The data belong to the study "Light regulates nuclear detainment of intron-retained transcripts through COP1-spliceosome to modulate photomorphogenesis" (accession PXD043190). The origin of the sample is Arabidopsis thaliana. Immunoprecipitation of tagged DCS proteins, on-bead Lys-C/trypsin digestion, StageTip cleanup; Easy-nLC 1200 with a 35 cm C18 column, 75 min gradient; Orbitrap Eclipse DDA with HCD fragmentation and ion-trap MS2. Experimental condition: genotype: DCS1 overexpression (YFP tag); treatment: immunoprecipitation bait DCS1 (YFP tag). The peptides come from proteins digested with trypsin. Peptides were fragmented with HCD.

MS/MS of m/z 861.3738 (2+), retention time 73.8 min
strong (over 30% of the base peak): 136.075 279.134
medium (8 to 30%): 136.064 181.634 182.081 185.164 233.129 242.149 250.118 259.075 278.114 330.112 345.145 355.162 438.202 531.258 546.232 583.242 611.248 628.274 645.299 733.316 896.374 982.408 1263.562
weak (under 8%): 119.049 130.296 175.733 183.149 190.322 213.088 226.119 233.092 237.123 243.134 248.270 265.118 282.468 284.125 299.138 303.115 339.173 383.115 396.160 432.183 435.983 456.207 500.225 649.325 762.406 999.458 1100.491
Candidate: VGPYNNPQETYNYY (secure, 99%)
Elemental formula: C79H104N18O26; Theoretical neutral mass: 1720.7369 Da; Explained intensity: 37%; Cleavages seen: 7 of 13; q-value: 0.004; Specificity: one end was not made by the enzyme; Residues whose order the peaks leave open: V1-N5, P7-E9
Marked peaks: 136.075 (Y immonium) | 182.081 (y1) | 345.145 (y2) | 355.162 (int. PQE) | 456.207 (int. PQET) | 531.258 (b5) | 628.274 (b6-NH3) | 645.299 (b6) | 733.316 (int. PQETYN) | 999.458 (b9) | 1100.491 (b10) | 1263.562 (b11)